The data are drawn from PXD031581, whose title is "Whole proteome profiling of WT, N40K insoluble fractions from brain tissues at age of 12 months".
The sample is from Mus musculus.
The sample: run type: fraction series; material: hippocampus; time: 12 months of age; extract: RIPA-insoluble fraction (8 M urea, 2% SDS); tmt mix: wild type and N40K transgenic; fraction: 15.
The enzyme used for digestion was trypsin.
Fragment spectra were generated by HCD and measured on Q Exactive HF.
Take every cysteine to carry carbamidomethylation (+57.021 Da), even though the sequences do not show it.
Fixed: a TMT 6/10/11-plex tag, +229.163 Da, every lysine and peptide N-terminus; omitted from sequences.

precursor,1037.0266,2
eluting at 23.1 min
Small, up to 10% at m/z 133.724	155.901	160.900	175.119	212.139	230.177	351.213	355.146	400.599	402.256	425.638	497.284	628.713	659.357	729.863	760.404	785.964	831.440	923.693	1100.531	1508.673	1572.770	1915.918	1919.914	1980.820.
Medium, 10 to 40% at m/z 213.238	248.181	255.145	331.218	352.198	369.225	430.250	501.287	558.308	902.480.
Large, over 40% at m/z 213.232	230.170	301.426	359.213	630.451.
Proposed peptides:
1) EAAGTTAAAGTGGTTEQPPR (prob. 0.99)
Elemental formula: C82[13C]4H142N25[15N]O33 | Calculated mass: 2072.0337 Da | Matched intensity: 55% | Cleavages seen: 12 of 19 | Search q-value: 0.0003 | Protein's organism: Mus musculus | Stretches of unproven order: G10-E16
Fragment annotation: 175.119 -> y1; 230.170 -> intact tag; 255.145 -> y2-NH3; 331.218 -> a1; 351.213 -> y3-H2O; 352.198 -> y3-NH3; 359.213 -> b1; 369.225 -> y3; 402.256 -> a2; 430.250 -> b2; 497.284 -> y4; 501.287 -> b3; 558.308 -> b4; 659.357 -> b5; 760.404 -> b6; 831.440 -> b7; 902.480 -> b8; 1100.531 -> y11; 1572.770 -> y17